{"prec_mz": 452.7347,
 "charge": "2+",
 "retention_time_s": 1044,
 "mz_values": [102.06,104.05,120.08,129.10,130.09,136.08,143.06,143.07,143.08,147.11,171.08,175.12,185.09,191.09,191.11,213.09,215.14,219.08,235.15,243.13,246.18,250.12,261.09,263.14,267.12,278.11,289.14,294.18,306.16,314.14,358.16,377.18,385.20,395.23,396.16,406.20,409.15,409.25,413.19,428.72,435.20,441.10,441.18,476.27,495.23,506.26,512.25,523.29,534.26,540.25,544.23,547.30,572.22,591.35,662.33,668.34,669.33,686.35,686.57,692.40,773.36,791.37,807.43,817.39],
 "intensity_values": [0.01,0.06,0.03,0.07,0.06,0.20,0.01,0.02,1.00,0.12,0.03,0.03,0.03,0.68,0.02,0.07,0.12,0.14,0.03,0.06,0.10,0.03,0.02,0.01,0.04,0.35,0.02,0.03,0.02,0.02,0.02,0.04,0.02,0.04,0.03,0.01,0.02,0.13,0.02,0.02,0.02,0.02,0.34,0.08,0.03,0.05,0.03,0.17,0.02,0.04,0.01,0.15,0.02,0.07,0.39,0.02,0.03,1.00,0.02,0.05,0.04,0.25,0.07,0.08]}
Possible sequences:
  IEDAGLMR (99%)
Modified residues: none | Elemental formula: C37H65N11O13S | Explained intensity: 19% | Bonds covered: 6 of 7 | From protein: Ferredoxin, 4Fe-4S, putative (DVU_0264, Q72FF0) | Protein positions: 8-15 | Protein's organism: Nitratidesulfovibrio vulgaris | Measured neutral mass: 903.455 Da | Stretches of unproven order: G5-L6
What each peak is: imm E (102.06) | imm M (104.05) | y1 (175.12) | a2 (215.14) | b2 (243.13) | y2-17 (289.14) | y2 (306.16) | b3 (358.16) | y4 (476.27) | y5 (547.30) | y6 (662.33) | y7-18 (773.36) | y7 (791.37)
Probably co-isolated: PDTPVTFK/2 at m/z 452.74, with y1 (147.11) | b2 (213.09) | y2 (294.18) | b3 (314.14) | y3 (395.23) | y5 (591.35) | y6 (692.40) | y7 (807.43)

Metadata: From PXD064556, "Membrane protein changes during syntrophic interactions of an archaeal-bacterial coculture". The study's record names Nitratidesulfovibrio vulgaris str. Hildenborough and Methanococcus maripaludis S2. Enzyme: trypsin. Instrument: Orbitrap Exploris 480; fragmentation: HCD.